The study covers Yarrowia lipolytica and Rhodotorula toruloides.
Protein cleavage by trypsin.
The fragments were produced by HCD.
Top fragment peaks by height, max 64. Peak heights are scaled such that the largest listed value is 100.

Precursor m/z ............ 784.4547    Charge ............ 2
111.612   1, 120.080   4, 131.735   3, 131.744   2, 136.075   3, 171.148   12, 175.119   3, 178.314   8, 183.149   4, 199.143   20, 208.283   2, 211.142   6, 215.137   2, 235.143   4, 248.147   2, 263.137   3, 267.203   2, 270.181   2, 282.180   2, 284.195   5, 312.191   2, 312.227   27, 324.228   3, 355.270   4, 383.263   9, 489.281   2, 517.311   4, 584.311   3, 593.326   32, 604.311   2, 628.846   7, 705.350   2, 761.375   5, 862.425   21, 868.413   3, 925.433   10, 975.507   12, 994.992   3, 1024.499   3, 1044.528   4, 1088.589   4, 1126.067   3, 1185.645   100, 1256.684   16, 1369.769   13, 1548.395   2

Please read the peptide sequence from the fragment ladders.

Precursor neutral mass is 1566.895 Da (m/z 784.4547, charge state 2+).

Start at 19.018 (water plus a proton) and follow the y series from the C-terminus:
y1 175.119: +156.101 = R
y 517.311: +342.192 = a gap that fits R + W (order open)
y 761.375: +244.064 = a gap that fits D + E (order open)
y 862.425: +101.050 = T
y 975.507: +113.082 = L/I
y 1088.589: +113.082 = L/I
y 1185.645: +97.056 = P
y 1256.684: +71.039 = A
y 1369.769: +113.085 = L/I
The gap from the last y ion to the whole peptide (MH+) is 198.13, which corresponds to a gap consistent with V + V

Beginning at a proton (1.007), read the b ions from the N-terminus:
b2 199.143: +198.136 = a gap consistent with V + V
b3 312.227: +113.084 = L/I
b4 383.263: +71.036 = A

The steps fix [198.136 Da]LAPLLT[244.064 Da][342.192 Da]R, where a mass stands for residues that they leave open. Each L may be isoleucine.

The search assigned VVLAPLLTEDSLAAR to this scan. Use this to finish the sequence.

198.136 Da is VV, whose residues add up to 198.137.
244.064 Da is ED, whose residues add up to 244.070.
342.192 Da is SLAA, whose residues add up to 342.190.
Whole peptide: calculated 1566.898 Da, measured 1566.895.

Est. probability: 99%
Fragment ions:
175.12 → y1
517.31 → y5
761.38 → y7
862.43 → y8
975.51 → y9
1088.59 → y10
1185.65 → y11
593.33 → y11 2+
1256.68 → y12
628.85 → y12 2+
1369.77 → y13
199.14 → b2
312.23 → b3
383.26 → b4
171.15 → a2
355.27 → a4
183.15 → internal-PL-CO
211.14 → internal-PL
215.14 → internal-LT
282.18 → internal-LAP
284.20 → internal-VLA
324.23 → internal-PLL